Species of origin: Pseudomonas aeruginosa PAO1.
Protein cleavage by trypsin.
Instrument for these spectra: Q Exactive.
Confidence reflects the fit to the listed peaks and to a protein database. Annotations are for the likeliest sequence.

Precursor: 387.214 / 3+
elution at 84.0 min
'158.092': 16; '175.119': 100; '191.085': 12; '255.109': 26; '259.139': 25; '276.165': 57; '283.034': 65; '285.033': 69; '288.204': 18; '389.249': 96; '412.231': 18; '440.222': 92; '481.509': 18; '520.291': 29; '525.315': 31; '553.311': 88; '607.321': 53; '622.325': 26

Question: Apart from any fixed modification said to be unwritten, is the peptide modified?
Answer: No reportable modification.

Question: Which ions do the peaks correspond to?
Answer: y1 175.12 | y2 276.17 | y3 389.25 | y4 520.29 | y5 607.32 | b4 440.22 | b5 553.31 | y1-17 158.09 | y2-17 259.14 | b2-17 255.11 | b6-18 622.33 | a4 412.23 | a5 525.32

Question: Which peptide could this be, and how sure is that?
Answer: DRPALSMITR
Reliability: 99%

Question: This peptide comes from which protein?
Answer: Cysteine synthase B (cysM, Q9I526), residues 46 to 55.

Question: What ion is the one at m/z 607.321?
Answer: The signal at m/z 607.321 corresponds to y5, namely the last 5 residues (SMITR), charge 1+.

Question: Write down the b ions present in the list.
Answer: b4 and b5.